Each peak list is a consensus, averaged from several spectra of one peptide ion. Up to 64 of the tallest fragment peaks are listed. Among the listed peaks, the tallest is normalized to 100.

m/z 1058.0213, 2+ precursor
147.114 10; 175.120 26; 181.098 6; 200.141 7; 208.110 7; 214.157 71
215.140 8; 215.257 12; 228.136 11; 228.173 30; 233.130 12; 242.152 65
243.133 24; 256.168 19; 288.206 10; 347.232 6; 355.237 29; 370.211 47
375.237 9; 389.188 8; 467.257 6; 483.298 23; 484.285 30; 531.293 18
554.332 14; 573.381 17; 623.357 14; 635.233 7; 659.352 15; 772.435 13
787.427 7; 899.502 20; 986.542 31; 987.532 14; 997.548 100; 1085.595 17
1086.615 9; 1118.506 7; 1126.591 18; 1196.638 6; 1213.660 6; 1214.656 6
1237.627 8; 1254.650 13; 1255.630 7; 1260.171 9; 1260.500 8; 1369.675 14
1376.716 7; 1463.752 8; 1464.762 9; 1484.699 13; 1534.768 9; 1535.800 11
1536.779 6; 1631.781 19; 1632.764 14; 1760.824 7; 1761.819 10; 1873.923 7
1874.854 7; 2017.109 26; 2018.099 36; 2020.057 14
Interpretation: (cam)-ALLEFDDQEPQLQNEIR, 99%
Formula: C91H143N25O33
Theoretical neutral mass: 2114.0280 Da
Bonds covered: 13 of 16
Protein's organism: Escherichia coli
Order not fixed by the main ion series: A1-L2, P10-Q11, N14-E15
Peaks accounted for: 175.120: y1 | 214.157: a2 | 215.140: internal-LE-28 | 242.152: b2 | 243.133: internal-LE | 288.206: y2 | 355.237: b3 | 370.211: internal-QLQ | 484.285: b4 | 531.293: y4 | 659.352: y5 | 772.435: y6 | 997.548: y8 | 1118.506: b9 | 1126.591: y9 | 1237.627: y10-17 | 1254.650: y10 | 1369.675: y11 | 1484.699: y12 | 1631.781: y13 | 1632.764: y13 13C | 1760.824: y14 | 1761.819: y14 13C | 1873.923: y15

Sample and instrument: The sample derives from Escherichia coli. Tandem mass spectra were obtained by HCD.